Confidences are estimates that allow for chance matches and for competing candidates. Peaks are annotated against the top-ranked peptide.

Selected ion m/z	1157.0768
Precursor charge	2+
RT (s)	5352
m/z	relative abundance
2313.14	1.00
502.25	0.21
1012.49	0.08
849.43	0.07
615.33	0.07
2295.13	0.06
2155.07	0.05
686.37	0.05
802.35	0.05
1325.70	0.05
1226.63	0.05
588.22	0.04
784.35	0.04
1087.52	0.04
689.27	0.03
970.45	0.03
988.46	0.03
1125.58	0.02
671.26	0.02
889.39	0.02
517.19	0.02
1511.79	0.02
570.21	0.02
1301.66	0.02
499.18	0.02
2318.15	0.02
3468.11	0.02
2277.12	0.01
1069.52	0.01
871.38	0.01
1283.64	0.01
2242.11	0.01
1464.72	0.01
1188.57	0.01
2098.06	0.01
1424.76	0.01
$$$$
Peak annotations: 499.18 b6-NH3+, 502.25 y4+, 570.21 b7-NH3+, 615.33 y5+, 671.26 b8-NH3+, 686.37 y6+, 784.35 b9-NH3+, 849.43 y7+, 871.38 b10-NH3+, 970.45 b11-NH3+, 1012.49 y8+, 1069.52 b12-NH3+, 1125.58 y9+, 1226.63 y10+, 1283.64 b14-NH3+, 1325.70 y11+, 1424.76 y12+, 1511.79 y13+
Peptide call: ASGNGEATLSVVTLYYALPEEK as its M+1 isotope
Chance of being right: 90%
Other candidates: n/a
Formula: C103H162N24O36
Explained intensity: 35%
Neutral mass: 2312.139 Da (M+1 peak)

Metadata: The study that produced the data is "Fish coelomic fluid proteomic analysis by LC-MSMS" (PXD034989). Cleavage enzyme: trypsin. Run on timsTOF Pro.